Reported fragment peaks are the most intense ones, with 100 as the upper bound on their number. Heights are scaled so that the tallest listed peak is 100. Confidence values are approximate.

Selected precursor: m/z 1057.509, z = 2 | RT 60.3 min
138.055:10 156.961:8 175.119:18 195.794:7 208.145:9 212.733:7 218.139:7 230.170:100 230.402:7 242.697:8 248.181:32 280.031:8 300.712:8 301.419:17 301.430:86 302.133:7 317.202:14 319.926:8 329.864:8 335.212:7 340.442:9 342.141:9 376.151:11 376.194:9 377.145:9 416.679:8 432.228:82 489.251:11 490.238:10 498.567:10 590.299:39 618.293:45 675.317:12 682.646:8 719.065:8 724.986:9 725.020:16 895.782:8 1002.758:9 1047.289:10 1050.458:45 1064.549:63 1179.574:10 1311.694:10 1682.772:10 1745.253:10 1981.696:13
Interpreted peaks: 175.119 y1 +R, 376.194 y3 +SN, 490.238 y4 +N, 1064.549 y10, 1179.574 y11 +D, 1682.772 y16, 317.202 b1 +(tmt)-S, 432.228 b2 +D, 489.251 b3 +G, 618.293 b4 +E, 675.317 b5 +G, 1050.458 b8 +PYD, 590.299 a4, 376.151 PYD internal, 377.145 DFGG internal, 230.170 cleaved tag
ID: (tmt)-SDGEGPYDFGGVLTNSNR - very high
Modifications: a TMT 6/10/11-plex tag on the N-terminus
Share of listed intensity explained: 56%
Backbone bonds with an ion: 10 of 17
Protein match: Protein SCAI (Scai, Q8C8N2)
Location: 378-395
Taxon: Mus musculus
Measured neutral mass: 2113.003 Da
Residues the ladder does not order: P6-Y7, F9-T14, S16-N17

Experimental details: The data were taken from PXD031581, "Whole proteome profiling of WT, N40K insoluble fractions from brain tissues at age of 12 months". Sample organism: Mus musculus. Conditions of this sample: run type: fraction series; material: hippocampus; time: 12 months of age; extract: RIPA-insoluble fraction (8 M urea, 2% SDS); tmt mix: wild type and N40K transgenic; fraction: 35. Cleavage enzyme: trypsin. Setup: Q Exactive HF, HCD.